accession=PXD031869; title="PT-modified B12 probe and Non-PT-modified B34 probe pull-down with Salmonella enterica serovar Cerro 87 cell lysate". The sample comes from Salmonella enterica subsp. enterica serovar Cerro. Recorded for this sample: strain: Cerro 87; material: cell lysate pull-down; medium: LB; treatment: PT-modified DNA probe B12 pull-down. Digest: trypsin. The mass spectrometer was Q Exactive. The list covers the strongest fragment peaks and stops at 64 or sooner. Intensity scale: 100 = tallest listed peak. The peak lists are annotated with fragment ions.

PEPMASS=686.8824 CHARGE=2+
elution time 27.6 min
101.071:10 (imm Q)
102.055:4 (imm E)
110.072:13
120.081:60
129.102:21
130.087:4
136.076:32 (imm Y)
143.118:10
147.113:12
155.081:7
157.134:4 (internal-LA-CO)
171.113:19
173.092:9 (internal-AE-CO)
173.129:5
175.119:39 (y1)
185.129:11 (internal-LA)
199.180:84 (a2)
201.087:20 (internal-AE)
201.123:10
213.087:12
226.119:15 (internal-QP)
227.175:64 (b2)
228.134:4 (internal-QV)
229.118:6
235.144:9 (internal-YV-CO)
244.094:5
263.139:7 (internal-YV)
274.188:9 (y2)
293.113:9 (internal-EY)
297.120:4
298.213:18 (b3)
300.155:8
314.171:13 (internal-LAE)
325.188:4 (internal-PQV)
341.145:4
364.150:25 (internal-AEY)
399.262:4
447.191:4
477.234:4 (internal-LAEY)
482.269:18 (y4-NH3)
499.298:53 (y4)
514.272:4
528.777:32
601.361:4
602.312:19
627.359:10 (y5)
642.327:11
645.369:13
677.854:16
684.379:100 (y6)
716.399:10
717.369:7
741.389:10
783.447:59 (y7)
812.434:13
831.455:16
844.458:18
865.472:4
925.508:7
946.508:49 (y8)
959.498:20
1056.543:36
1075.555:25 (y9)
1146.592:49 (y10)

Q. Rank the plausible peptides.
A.
1. LLAEYVGQPQVR (confidence 0.99)

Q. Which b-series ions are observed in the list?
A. b2 and b3.

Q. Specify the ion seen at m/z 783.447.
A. Assignment for m/z 783.447: y7, i.e. the last 7 residues (VGQPQVR), charge 1+.

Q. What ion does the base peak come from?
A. m/z 684.379 corresponds to y6, i.e. the last 6 residues (GQPQVR), charge 1+.